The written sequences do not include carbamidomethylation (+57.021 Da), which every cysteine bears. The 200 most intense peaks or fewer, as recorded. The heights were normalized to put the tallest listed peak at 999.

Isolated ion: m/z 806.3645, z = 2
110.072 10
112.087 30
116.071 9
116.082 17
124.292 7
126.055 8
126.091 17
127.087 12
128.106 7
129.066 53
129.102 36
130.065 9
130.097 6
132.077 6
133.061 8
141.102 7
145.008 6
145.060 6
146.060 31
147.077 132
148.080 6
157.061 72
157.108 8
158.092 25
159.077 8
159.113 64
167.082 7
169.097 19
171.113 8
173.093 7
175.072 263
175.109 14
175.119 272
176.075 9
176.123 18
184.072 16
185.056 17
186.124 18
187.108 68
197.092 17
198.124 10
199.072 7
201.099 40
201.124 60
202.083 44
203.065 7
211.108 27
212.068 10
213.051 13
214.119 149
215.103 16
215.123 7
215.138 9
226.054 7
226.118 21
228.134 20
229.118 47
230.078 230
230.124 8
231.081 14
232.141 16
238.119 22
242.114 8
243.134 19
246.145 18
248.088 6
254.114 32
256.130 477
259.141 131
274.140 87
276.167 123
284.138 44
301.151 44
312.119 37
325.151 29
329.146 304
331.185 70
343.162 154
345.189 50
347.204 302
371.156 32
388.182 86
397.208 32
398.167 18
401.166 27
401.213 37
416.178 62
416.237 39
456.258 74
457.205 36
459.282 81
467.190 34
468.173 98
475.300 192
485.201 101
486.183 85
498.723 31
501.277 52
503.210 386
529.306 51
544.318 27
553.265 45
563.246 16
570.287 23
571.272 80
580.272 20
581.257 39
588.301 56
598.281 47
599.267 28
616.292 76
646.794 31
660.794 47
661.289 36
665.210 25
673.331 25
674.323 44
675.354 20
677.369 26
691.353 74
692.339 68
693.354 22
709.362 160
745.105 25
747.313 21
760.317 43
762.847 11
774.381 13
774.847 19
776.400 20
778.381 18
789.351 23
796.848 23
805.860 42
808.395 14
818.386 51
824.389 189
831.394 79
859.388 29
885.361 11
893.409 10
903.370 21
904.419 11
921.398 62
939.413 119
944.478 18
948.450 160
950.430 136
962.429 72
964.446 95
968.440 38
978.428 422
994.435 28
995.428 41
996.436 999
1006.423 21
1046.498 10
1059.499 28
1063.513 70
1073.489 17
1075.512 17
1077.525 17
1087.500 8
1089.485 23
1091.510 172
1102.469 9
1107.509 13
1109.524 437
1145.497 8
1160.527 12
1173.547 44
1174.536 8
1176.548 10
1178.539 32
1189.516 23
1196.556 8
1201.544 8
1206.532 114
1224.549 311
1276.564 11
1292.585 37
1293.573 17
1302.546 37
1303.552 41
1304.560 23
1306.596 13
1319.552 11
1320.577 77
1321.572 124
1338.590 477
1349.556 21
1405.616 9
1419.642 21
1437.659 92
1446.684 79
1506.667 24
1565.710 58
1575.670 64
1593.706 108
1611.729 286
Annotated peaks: none
Call: unidentified

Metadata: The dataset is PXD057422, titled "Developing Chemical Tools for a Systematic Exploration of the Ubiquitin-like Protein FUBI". Organism(s): Homo sapiens. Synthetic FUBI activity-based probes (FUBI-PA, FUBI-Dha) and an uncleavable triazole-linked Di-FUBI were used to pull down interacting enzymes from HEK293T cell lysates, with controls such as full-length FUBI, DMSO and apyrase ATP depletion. Recorded for this sample: strain: HEK293T; material: cell lysate pulldown; extract: neutravidin affinity pulldown. The proteins had been digested by trypsin. The mass spectrometer was Orbitrap Exploris 480. Fragment m/z values are singly charged equivalents where a charge could be assigned, and as recorded otherwise.